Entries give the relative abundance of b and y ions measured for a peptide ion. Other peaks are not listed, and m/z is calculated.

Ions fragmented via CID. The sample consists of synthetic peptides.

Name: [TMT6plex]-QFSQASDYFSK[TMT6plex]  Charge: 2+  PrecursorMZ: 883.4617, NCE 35
358.23 23 <b1>
376.28 11 <y1>
444.74 1 <y5^2+>
463.31 19 <y2>
505.30 18 <b2>
592.33 15 <b3>
610.38 19 <y3>
720.39 27 <b4>
773.44 100 <y4>
791.42 24 <b5>
888.47 3 <y5>
975.50 33 <y6>
993.48 85 <b7>
1046.54 29 <y7>
1156.55 16 <b8>
1174.59 8 <y8>
1261.63 26 <y9>
1303.62 13 <b9>
1390.65 8 <b10>
1408.69 29 <y10>

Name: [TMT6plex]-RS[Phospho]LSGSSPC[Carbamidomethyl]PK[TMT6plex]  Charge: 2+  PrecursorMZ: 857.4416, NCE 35
376.28 6 <y1>
386.27 8 <b1>
409.23 2 <y5^2+>
452.74 2 <y6^2+>
473.33 58 <y2>
481.25 1 <y7^2+>
553.27 1 <b2>
581.31 2 <y9^2+>
621.28 4 <b9^2+>
633.36 5 <y3>
664.81 2 <y10^2+>
669.81 11 <b10^2+>
730.41 95 <y4>
753.39 10 <b4>
810.41 42 <b5>
817.44 100 <y5>
897.44 3 <b6>
904.48 9 <y6>
961.50 25 <y7>
984.47 4 <b7>
1048.53 13 <y8>
1081.52 3 <b8>
1161.61 16 <y9>
1241.55 11 <b9>
1328.61 7 <y10>

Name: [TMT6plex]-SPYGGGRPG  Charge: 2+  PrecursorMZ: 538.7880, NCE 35
173.09 7 <y2>
317.20 25 <b1>
329.19 3 <y3>
332.16 1 <y7^2+>
386.21 1 <y4>
414.26 1 <b2>
443.24 6 <y5>
452.75 100 <b7^2+>
500.26 8 <y6>
501.27 24 <b8^2+>
577.32 7 <b3>
634.34 6 <b4>
663.32 4 <y7>
691.36 5 <b5>
748.38 9 <b6>
760.37 46 <y8>
904.48 4 <b7>

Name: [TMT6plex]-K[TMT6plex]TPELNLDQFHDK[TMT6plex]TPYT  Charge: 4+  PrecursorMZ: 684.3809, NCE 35
294.22 3 <b1^2+>
344.74 10 <b2^2+>
380.18 10 <y3>
457.79 33 <b4^2+>
481.23 7 <y4>
494.25 3 <y10^3+>
514.33 17 <b5^2+>
545.79 26 <y7^2+>
571.35 57 <b6^2+>
587.43 9 <b1>
594.67 19 <b11^3+>
607.65 2 <y13^3+>
619.32 9 <y8^2+>
627.89 26 <b7^2+>
633.01 36 <b12^3+>
650.67 22 <y14^3+>
688.48 3 <b2>
740.87 7 <y10^2+>
749.44 100 <b9^2+>
752.10 43 <b13^3+>
785.53 43 <b3>
797.41 2 <y11^2+>
822.97 66 <b10^2+>
838.49 21 <y5>
854.43 12 <y12^2+>
872.49 5 <b16^3+>
891.50 3 <b11^2+>
910.97 3 <y13^2+>
914.57 2 <b4>
949.01 5 <b12^2+>
953.51 28 <y6>
1024.02 7 <y15^2+>
1027.66 2 <b5>
1090.57 12 <y7>

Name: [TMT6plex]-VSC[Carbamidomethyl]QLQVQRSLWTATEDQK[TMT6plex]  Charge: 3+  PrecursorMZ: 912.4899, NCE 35
329.24 5 <b1>
374.71 2 <y4^2+>
376.28 15 <y1>
416.27 4 <b2>
504.33 45 <y2>
576.30 3 <b3>
604.31 1 <y8^2+>
619.36 10 <y3>
660.85 3 <y9^2+>
664.87 9 <b9^2+>
704.36 8 <b4>
708.38 8 <b10^2+>
748.40 9 <y4>
764.93 13 <b11^2+>
782.42 5 <y11^2+>
817.44 13 <b5>
846.45 7 <y12^2+>
849.45 23 <y5>
857.97 17 <b12^2+>
895.98 10 <y13^2+>
920.49 5 <y6>
944.01 15 <b14^2+>
945.50 11 <b6>
960.01 5 <y14^2+>
994.53 7 <b15^2+>
1016.55 5 <y15^2+>
1021.54 11 <y7>
1044.57 7 <b7>
1059.05 13 <b16^2+>
1080.58 4 <y16^2+>
1116.57 100 <b17^2+>
1160.60 4 <y17^2+>
1172.63 6 <b8>
1180.60 13 <b18^2+>
1204.12 16 <y18^2+>
1207.62 6 <y8>
1320.70 4 <y9>
1407.73 4 <y10>
1415.76 3 <b10>
1528.85 2 <b11>
1714.93 1 <b12>

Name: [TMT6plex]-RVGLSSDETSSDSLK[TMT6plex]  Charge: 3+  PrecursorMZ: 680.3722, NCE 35
271.68 2 <b3^2+>
371.74 2 <b5^2+>
376.28 26 <y1>
415.26 2 <b6^2+>
433.25 1 <y6^2+>
472.77 100 <b7^2+>
483.77 2 <y7^2+>
489.36 11 <y2>
537.29 23 <b8^2+>
576.39 44 <y3>
587.82 15 <b9^2+>
631.33 15 <b10^2+>
649.32 2 <y10^2+>
655.45 5 <b4>
674.85 1 <b11^2+>
691.42 11 <y4>
692.84 4 <y11^2+>
732.36 58 <b12^2+>
742.48 2 <b5>
775.88 16 <b13^2+>
778.45 15 <y5>
829.51 1 <b6>
832.42 10 <b14^2+>
865.48 15 <y6>
944.54 3 <b7>
966.53 7 <y7>
1073.58 2 <b8>
1095.57 17 <y8>
1261.66 1 <b10>
1550.75 1 <b13>

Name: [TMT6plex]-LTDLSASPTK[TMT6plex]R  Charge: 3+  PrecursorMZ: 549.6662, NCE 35
175.12 17 <y1>
266.69 2 <y2^2+>
317.22 1 <y3^2+>
343.25 15 <b1>
365.74 20 <y4^2+>
409.26 11 <y5^2+>
444.30 15 <b2>
488.29 18 <y7^2+>
532.38 11 <y2>
544.83 67 <y8^2+>
559.33 100 <b3>
602.35 10 <y9^2+>
633.42 1 <y3>
652.87 27 <y10^2+>
672.41 11 <b4>
730.48 14 <y4>
736.94 45 <b10^2+>
759.45 14 <b5>
817.51 6 <y5>
830.48 11 <b6>
888.55 4 <y6>
917.51 8 <b7>
975.58 4 <y7>
1115.61 1 <b9>

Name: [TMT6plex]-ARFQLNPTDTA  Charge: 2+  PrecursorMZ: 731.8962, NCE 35
301.21 2 <b1>
457.31 1 <b2>
480.28 6 <b6^2+>
504.23 6 <y5>
528.81 3 <b7^2+>
579.34 4 <b8^2+>
618.27 1 <y6>
636.85 100 <b9^2+>
687.37 15 <b10^2+>
845.52 3 <b5>
959.56 15 <b6>